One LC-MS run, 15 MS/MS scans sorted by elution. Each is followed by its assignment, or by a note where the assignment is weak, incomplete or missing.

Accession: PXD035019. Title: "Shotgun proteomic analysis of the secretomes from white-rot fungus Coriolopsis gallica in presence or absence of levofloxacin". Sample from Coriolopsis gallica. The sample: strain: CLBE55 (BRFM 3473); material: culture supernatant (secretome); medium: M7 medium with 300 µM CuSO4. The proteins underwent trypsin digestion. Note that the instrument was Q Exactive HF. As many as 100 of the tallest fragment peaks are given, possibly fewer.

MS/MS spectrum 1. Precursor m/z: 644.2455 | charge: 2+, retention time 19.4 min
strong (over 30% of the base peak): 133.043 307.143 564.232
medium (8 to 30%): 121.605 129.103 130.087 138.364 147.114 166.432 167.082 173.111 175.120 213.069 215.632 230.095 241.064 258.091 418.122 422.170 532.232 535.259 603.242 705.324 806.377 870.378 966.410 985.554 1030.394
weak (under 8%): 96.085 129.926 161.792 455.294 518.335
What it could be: unassigned
Measured neutral mass: 1286.476 Da

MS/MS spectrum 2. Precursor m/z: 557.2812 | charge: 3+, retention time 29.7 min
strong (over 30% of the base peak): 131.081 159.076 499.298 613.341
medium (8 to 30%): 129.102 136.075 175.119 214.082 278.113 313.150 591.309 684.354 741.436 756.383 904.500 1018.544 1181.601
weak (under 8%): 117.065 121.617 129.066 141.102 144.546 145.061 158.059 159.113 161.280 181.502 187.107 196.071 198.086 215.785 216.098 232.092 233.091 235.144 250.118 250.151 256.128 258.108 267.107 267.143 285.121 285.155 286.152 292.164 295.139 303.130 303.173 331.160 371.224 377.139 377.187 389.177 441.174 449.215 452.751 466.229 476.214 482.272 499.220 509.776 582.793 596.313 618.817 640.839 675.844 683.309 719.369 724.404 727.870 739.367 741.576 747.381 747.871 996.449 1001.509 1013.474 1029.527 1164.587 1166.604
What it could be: {"SAGSSVYNYKNPVQR": 0.99}
Measured neutral mass: 1668.822 Da
Peak labels: 175.119 (y1), 499.298 (y4), 250.151 (y4^2), 613.341 (y5), 741.436 (y6), 371.224 (y6^2), 904.500 (y7), 452.751 (y7^2), 1018.544 (y8), 509.776 (y8^2), 1181.601 (y9), 591.309 (y9^2), 640.839 (y10^2), 727.870 (y12^2), 756.383 (y13^2), 159.076 (b2), 216.098 (b3), 303.130 (b4), 286.152 (y2-NH3), 482.272 (y4-NH3), 596.313 (y5-NH3), 724.404 (y6-NH3), 1001.509 (y8-NH3), 1164.587 (y9-NH3), 582.793 (y9-NH3^2), 747.381 (y13-H2O^2), 747.871 (y13-NH3^2), 198.086 (b3-H2O), 285.121 (b4-H2O), 131.081 (a2), 117.065 (GS-CO internal), 129.066 (AG internal), 145.061 (GS internal), 159.113 (SV-CO internal), 187.107 (SV internal), 214.082 (GSS-H2O internal), 232.092 (GSS internal), 250.118 (YN-CO internal), 278.113 (YN internal), 292.164 (YK internal), 331.160 (GSSV internal), 377.187 (VYN internal), 441.174 (YNY internal), 136.075 (imm Y)

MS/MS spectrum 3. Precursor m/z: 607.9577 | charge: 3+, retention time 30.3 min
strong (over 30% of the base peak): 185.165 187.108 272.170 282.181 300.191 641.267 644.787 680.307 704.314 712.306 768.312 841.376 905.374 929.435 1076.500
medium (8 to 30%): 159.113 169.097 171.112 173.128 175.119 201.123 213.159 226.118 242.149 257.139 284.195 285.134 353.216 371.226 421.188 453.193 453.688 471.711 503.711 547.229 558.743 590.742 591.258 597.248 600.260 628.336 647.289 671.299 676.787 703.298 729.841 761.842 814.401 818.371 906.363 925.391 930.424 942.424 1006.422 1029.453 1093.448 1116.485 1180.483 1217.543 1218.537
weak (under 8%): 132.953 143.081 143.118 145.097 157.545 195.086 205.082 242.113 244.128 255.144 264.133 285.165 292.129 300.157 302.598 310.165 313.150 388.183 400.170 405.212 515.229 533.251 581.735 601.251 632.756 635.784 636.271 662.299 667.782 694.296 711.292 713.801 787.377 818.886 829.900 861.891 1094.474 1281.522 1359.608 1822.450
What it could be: not identified
Measured neutral mass: 1820.851 Da

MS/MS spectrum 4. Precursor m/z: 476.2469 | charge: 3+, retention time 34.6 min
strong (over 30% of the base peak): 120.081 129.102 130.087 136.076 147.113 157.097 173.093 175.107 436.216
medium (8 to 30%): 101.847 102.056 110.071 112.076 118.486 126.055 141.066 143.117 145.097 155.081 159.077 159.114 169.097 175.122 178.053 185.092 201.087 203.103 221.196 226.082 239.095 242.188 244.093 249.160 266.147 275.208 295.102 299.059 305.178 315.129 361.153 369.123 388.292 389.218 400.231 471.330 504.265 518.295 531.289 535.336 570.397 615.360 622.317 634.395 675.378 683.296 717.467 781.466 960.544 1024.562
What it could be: {"TTAENEFVM(ox)LKK": 0.98}
Measured neutral mass: 1425.719 Da
Peak labels: 147.113 (y1), 275.208 (y2), 388.292 (y3), 535.336 (y4), 634.395 (y5), 781.466 (y6), 1024.562 (y8), 203.103 (b2), 129.102 (y1-H2O), 130.087 (y1-NH3), 471.330 (y4-CH4SO), 518.295 (y4-NH3), 570.397 (y5-CH4SO), 717.467 (y6-CH4SO), 960.544 (y8-CH4SO), 504.265 (y8-NH3^2), 185.092 (b2-H2O), 175.107 (a2), 315.129 (AEN internal), 389.218 (M(ox)LK internal), 102.056 (imm E), 120.081 (imm F)

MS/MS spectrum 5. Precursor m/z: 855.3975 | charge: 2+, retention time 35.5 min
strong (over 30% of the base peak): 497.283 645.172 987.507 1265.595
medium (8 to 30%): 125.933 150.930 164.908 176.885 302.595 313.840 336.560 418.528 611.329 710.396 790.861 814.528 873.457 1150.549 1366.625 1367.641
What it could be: {"SAGQTDYNYVNPPQR": 0.99}
Measured neutral mass: 1708.780 Da
Peak labels: 497.283 (y4), 611.329 (y5), 710.396 (y6), 873.457 (y7), 987.507 (y8), 1150.549 (y9), 1265.595 (y10), 1366.625 (y11), 1367.641 (y11 13C)

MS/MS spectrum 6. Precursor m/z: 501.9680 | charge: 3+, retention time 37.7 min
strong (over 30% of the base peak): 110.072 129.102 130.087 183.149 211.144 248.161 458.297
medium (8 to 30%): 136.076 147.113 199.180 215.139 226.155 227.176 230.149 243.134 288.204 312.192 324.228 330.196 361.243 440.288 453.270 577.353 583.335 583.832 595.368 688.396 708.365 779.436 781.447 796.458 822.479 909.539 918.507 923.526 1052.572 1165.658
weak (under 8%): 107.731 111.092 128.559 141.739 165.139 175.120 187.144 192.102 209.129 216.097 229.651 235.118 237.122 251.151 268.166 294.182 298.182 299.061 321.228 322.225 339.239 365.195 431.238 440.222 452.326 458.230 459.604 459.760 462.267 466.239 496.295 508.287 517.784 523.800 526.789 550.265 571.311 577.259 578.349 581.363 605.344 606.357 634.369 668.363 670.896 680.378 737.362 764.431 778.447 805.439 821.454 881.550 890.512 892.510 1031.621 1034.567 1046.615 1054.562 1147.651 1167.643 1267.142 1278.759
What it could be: {"KPLLETNLHPLTK": 0.99}
Measured neutral mass: 1502.882 Da
Peak labels: 147.113 (y1), 248.161 (y2), 361.243 (y3), 458.297 (y4), 229.651 (y4^2), 595.368 (y5), 298.182 (y5^2), 822.479 (y7), 923.526 (y8), 462.267 (y8^2), 1052.572 (y9), 526.789 (y9^2), 1165.658 (y10), 583.335 (y10^2), 1278.759 (y11), 688.396 (y12^2), 226.155 (b2), 339.239 (b3), 452.326 (b4), 581.363 (b5), 796.458 (b7), 909.539 (b8), 1046.615 (b9), 523.800 (b9^2), 129.102 (y1-H2O), 130.087 (y1-NH3), 230.149 (y2-H2O), 440.288 (y4-H2O), 577.353 (y5-H2O), 805.439 (y7-NH3), 453.270 (y8-H2O^2), 1034.567 (y9-H2O), 517.784 (y9-H2O^2), 1147.651 (y10-H2O), 209.129 (b2-NH3), 321.228 (b3-H2O), 778.447 (b7-H2O), 779.436 (b7-NH3), 892.510 (b8-NH3), 670.896 (b12-NH3^2), 881.550 (a8), 496.295 (precursor-NH3^3), 183.149 (PL-CO internal), 187.144 (LT-CO internal), 199.180 (LL-CO internal), 211.144 (PL internal), 215.139 (LT internal), 216.097 (TN internal), 227.176 (LL internal), 235.118 (HP internal), 243.134 (LE internal), 251.151 (LH internal), 294.182 (PLT-H2O internal), 312.192 (PLT internal), 324.228 (PLL internal), 365.195 (NLH internal), 458.230 (LETN internal), 466.239 (TNLH internal), 668.363 (PLLETN internal), 110.072 (imm H), 322.225 (b3-H2O 13C), 578.349 (y5-H2O 13C), 583.832 (y10^2 13C)

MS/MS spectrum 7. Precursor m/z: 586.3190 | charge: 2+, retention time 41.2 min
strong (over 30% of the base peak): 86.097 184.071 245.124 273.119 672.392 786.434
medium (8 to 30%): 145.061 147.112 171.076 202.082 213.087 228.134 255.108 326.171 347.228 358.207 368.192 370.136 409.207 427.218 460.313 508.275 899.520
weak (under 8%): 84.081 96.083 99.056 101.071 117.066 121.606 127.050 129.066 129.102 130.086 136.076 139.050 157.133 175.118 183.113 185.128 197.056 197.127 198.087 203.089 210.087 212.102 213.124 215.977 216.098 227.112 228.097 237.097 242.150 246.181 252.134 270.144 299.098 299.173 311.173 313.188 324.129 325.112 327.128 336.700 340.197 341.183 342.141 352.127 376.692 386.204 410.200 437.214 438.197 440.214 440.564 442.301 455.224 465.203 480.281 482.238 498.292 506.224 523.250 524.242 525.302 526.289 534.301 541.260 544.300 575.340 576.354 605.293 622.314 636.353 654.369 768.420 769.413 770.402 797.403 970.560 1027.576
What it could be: unidentified
Measured neutral mass: 1170.623 Da

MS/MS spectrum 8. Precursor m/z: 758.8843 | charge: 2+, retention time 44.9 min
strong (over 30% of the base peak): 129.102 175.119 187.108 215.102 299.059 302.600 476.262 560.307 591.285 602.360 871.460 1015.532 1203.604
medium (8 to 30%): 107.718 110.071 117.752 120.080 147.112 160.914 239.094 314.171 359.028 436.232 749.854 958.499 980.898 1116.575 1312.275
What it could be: {"DVVSTGSPGDNVTIR": 0.99}
Measured neutral mass: 1515.754 Da
Peak labels: 175.119 (y1), 602.360 (y5), 871.460 (y8), 436.232 (y8^2), 958.499 (y9), 1015.532 (y10), 1116.575 (y11), 1203.604 (y12), 215.102 (b2), 314.171 (b3), 187.108 (a2)

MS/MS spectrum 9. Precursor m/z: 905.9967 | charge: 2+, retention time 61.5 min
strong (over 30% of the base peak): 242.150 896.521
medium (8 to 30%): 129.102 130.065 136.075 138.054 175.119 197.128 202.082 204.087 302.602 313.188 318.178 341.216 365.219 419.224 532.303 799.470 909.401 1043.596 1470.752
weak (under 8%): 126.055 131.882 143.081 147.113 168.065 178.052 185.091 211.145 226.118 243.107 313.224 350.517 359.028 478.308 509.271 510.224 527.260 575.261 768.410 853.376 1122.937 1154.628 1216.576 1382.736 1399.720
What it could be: {"AAVVANNQFPGPLITGNK": 0.99}
Measured neutral mass: 1809.979 Da
Peak labels: 147.113 (y1), 318.178 (y3), 419.224 (y4), 532.303 (y5), 799.470 (y8), 896.521 (y9), 1043.596 (y10), 1399.720 (y13), 1470.752 (y14), 143.081 (b2), 242.150 (b3), 341.216 (b4), 768.410 (b8), 129.102 (y1-H2O), 1154.628 (y11-NH3), 1382.736 (y13-NH3), 509.271 (b6-NH3), 313.224 (a4), 211.145 (PL internal), 243.107 (NQ internal), 365.219 (PGPL internal), 478.308 (PGPLI internal)

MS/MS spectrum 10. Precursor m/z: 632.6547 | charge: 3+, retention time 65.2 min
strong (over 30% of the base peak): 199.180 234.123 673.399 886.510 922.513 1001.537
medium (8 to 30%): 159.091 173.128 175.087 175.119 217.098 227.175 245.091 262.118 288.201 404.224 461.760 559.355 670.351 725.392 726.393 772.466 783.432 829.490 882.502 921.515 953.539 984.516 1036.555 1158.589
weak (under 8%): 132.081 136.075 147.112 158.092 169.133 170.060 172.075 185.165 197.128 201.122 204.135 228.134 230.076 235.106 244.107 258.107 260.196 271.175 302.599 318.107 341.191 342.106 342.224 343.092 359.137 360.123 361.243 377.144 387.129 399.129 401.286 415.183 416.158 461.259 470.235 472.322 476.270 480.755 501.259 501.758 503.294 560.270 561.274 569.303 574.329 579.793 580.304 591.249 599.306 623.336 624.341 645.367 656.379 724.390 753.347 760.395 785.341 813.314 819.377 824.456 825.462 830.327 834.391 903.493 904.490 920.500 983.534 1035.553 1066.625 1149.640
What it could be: {"WGGDPTSELAVITVEHGK": 0.90}
Measured neutral mass: 1894.942 Da
Peak labels: 147.112 (y1), 204.135 (y2), 341.191 (y3), 470.235 (y4), 569.303 (y5), 670.351 (y6), 783.432 (y7), 882.502 (y8), 953.539 (y9), 1066.625 (y10), 244.107 (b2), 416.158 (b4), 830.327 (b8), 159.091 (imm W)

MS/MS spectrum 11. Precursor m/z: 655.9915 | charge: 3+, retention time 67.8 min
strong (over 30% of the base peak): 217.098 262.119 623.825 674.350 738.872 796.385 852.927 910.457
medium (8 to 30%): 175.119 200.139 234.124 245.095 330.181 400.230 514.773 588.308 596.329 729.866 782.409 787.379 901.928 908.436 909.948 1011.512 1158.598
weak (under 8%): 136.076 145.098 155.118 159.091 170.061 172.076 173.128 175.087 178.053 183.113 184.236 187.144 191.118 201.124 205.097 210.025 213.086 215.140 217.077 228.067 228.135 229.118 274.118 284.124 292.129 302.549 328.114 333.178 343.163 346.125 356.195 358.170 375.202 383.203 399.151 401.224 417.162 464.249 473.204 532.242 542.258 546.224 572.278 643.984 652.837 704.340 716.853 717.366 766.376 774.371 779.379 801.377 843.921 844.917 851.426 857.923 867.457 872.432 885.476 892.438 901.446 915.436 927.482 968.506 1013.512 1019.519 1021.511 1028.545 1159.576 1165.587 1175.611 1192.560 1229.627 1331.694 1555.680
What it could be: no confident match
Measured neutral mass: 1964.953 Da

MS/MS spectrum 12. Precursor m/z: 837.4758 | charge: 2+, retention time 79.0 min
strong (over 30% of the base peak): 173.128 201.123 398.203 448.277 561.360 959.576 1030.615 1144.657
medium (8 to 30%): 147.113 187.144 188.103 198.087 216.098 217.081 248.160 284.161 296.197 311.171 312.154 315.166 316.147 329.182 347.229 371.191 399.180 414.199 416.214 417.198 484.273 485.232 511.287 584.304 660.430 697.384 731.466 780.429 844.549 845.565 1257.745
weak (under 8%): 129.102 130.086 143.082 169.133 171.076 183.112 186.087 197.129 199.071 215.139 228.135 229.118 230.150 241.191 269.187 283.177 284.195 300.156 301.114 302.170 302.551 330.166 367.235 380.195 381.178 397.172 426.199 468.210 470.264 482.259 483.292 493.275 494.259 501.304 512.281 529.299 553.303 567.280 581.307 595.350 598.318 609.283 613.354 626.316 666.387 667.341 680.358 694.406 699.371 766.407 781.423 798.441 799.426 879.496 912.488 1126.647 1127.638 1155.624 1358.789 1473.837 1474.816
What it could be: {"SINTLNADLAVITVTK isolated at M+1": 0.85}
Measured neutral mass: 1672.937 Da (M+1 peak)
Peak labels: 147.113 (y1), 248.160 (y2), 347.229 (y3), 448.277 (y4), 561.360 (y5), 660.430 (y6), 731.466 (y7), 844.549 (y8), 959.576 (y9), 1030.615 (y10), 1144.657 (y11), 1257.745 (y12), 1358.789 (y13), 201.123 (b2), 315.166 (b3), 416.214 (b4), 529.299 (b5), 129.102 (y1-H2O), 130.086 (y1-NH3), 230.150 (y2-H2O), 1126.647 (y11-H2O), 1127.638 (y11-NH3), 183.112 (b2-H2O), 398.203 (b4-H2O), 511.287 (b5-H2O), 626.316 (b6-NH3), 173.128 (a2), 501.304 (a5), 186.087 (NA internal), 187.144 (TL-CO internal), 188.103 (NT-CO internal), 197.129 (TL-H2O internal), 198.087 (NT-H2O internal), 215.139 (TL internal), 216.098 (NT internal), 228.135 (IN internal), 229.118 (DL internal), 284.161 (TVT-H2O internal), 284.195 (LAV internal), 300.156 (ADL internal), 301.114 (NAD internal), 302.170 (TVT internal), 311.171 (INT-H2O internal), 329.182 (INT internal), 371.191 (ADLA internal), 414.199 (LNAD internal), 845.565 (y8 13C)

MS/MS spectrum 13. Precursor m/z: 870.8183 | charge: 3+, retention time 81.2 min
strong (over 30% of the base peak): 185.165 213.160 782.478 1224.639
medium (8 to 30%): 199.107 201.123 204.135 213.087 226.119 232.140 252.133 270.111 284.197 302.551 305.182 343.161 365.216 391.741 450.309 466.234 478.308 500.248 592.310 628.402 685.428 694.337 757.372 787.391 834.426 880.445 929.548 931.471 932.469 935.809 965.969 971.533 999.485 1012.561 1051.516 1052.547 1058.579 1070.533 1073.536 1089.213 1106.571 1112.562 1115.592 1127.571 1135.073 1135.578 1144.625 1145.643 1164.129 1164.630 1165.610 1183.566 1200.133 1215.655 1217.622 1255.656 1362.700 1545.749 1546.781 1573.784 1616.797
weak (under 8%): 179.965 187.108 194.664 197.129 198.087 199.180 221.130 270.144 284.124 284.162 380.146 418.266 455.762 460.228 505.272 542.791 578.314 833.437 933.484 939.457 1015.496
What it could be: {"VIAPDGFPRDTILAGGTFPGPLITGK": 0.90}
Measured neutral mass: 2609.433 Da
Peak labels: 204.135 (y2), 305.182 (y3), 418.266 (y4), 628.402 (y6), 685.428 (y7), 782.478 (y8), 391.741 (y8^2), 929.548 (y9), 1144.625 (y12), 1115.592 (y22^2), 1164.129 (y23^2), 213.160 (b2), 284.197 (b3), 187.108 (y2-NH3), 201.123 (y4-NH3^2), 1051.516 (b10-NH3), 185.165 (a2), 252.133 (PGP internal), 270.111 (PDG internal), 284.124 (APD internal), 365.216 (PGPL internal), 478.308 (PGPLI internal), 1145.643 (y12 13C), 1164.630 (y23^2 13C)

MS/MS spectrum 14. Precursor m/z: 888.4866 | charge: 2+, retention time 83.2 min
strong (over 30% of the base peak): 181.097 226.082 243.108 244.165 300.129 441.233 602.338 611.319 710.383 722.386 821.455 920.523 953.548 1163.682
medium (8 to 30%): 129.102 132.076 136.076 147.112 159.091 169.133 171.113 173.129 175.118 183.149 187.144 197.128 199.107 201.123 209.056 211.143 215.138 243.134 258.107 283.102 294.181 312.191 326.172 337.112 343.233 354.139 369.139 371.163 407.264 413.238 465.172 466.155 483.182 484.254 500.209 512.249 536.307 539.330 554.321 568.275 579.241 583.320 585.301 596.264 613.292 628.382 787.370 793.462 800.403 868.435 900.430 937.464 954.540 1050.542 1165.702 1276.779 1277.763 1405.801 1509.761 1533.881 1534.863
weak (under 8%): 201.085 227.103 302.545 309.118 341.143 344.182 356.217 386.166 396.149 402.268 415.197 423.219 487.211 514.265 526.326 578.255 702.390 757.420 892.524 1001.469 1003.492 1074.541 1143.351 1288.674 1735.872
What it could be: unknown
Measured neutral mass: 1774.959 Da

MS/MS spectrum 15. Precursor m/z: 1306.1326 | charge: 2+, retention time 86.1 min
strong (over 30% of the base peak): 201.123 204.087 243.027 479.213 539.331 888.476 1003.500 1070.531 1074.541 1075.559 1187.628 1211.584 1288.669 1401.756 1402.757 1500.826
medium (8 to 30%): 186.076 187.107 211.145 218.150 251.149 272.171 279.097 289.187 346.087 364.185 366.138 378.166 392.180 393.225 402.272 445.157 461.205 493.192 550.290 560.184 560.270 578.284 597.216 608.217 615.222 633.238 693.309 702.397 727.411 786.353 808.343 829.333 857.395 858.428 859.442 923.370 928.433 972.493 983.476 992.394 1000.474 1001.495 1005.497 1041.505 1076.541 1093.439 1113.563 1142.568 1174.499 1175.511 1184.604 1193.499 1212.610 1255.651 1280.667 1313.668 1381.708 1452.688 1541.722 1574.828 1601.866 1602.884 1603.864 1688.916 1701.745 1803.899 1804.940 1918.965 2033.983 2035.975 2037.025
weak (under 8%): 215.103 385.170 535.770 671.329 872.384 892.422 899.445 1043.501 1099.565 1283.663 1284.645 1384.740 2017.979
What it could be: {"SLYDVDDDSTVITLADWYHLAAK": 0.99}
Measured neutral mass: 2610.251 Da
Peak labels: 218.150 (y2), 289.187 (y3), 402.272 (y4), 539.331 (y5), 702.397 (y6), 888.476 (y7), 1003.500 (y8), 1074.541 (y9), 1187.628 (y10), 1288.669 (y11), 1401.756 (y12), 1500.826 (y13), 1601.866 (y14), 1688.916 (y15), 1918.965 (y17), 2033.983 (y18), 201.123 (b2), 364.185 (b3), 479.213 (b4), 578.284 (b5), 693.309 (b6), 808.343 (b7), 923.370 (b8), 1384.740 (y12-NH3), 461.205 (b4-H2O), 560.270 (b5-H2O), 992.394 (b9-H2O), 1093.439 (b10-H2O), 550.290 (a5), 187.107 (DV-CO internal), 215.103 (DV internal), 251.149 (HL internal), 279.097 (YD internal), 346.087 (DDD internal), 378.166 (YDV internal), 392.180 (LYD internal), 393.225 (HLAA internal), 445.157 (DVDD internal), 493.192 (YDVD internal), 1075.559 (y9 13C), 1402.757 (y12 13C), 1602.884 (y14 13C), 1603.864 (y14 13C2)